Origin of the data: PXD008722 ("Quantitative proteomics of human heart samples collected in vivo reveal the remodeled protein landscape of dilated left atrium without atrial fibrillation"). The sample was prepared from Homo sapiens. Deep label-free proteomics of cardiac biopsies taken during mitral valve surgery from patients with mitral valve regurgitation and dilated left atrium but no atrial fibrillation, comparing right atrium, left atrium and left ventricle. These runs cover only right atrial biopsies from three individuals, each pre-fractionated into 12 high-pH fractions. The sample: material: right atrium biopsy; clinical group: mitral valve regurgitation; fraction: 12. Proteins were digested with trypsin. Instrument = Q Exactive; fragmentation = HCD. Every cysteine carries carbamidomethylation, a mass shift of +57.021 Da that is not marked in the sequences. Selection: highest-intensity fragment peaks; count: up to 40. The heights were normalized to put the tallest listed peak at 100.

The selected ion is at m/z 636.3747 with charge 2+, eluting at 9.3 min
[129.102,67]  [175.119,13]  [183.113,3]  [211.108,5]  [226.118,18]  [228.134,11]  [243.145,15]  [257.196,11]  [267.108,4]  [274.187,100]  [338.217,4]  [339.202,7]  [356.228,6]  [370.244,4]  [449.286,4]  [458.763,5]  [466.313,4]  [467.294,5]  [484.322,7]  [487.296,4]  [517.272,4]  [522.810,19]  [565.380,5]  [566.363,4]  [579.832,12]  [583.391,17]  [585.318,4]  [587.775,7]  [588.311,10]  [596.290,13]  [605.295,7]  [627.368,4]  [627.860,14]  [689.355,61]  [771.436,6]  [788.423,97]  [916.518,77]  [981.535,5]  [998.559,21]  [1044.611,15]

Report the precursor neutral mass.
From (m/z − 1.00728) × 2 we get 1270.735 Da.

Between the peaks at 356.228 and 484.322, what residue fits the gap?
Spacing 128.094 -> lysine (K), residue mass 128.095.

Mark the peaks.
y1 +R 175.12, y2 +V 274.19, y4 +QD 517.27, y5 +A 588.31, y6 +T 689.36, y7 +V 788.42, y8 +K 916.52, y8++ 458.76, y9 +K 1044.61, y9++ 522.81, y10++ +N 579.83, b2 +LN 228.13, b3 +K 356.23, b4 +K 484.32, b5 +V 583.39, b9 998.56, b2-NH3 211.11, b3-H2O 338.22, b3-NH3 339.20, b4-H2O 466.31, b4-NH3 467.29, b5-H2O 565.38, b5-NH3 566.36, b9-NH3 981.54, precursor-H2O++ 627.37, precursor-NH3++ 627.86, internal NK 243.15, internal KK 257.20

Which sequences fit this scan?
LNKKVTAQDVR
Assignment confidence: 0.99